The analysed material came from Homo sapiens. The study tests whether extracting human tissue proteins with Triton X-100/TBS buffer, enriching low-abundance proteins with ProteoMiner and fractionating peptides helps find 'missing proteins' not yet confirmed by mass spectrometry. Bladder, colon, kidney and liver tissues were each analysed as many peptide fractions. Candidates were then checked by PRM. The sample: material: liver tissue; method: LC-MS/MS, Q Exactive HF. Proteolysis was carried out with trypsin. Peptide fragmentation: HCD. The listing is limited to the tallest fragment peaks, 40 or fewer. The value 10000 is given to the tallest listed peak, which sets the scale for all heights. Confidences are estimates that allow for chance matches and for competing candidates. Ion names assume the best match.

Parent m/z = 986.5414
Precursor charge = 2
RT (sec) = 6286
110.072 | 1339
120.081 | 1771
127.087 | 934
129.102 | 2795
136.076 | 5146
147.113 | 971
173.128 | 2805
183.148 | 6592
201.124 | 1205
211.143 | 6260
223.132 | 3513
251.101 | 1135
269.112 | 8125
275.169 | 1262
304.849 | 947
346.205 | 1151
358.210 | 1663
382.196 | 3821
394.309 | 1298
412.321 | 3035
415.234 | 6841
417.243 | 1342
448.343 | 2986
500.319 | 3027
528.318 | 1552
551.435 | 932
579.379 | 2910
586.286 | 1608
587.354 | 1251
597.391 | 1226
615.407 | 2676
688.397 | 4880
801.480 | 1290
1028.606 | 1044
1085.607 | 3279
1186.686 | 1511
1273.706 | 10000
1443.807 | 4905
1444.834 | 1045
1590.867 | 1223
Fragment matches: immonium F 120.081 | y1-H2O 129.102 | y1 147.113 | int. PL-CO 183.148 | y2-NH3 201.124 | int. PL 211.143 | b2-H2O 251.101 | b2 269.112 | y3 275.169 | y4 346.205 | int. PLF 358.210 | b3 382.196 | int. PLFG 415.234 | y5 417.243 | int. PLFGI 528.318 | b5 586.286 | y7 587.354 | y8 688.397 | y9 801.480 | y11 1028.606 | y13 1186.686 | y14 1273.706 | y16 1443.807 | y17 1590.867
Interpretation: [+42.0106]-EPLFGISTGNLITGLAAGAK (confidence 99%)
Modifications: acetylation on the N-terminus
Calculated monoisotopic mass: 1971.0677 Da
Explained intensity: 67%
Cleavages seen: 14 of 19
From protein: Carbamoyl-phosphate synthase [ammonia], mitochondrial (CPS1, P31327)
Protein's organism: Homo sapiens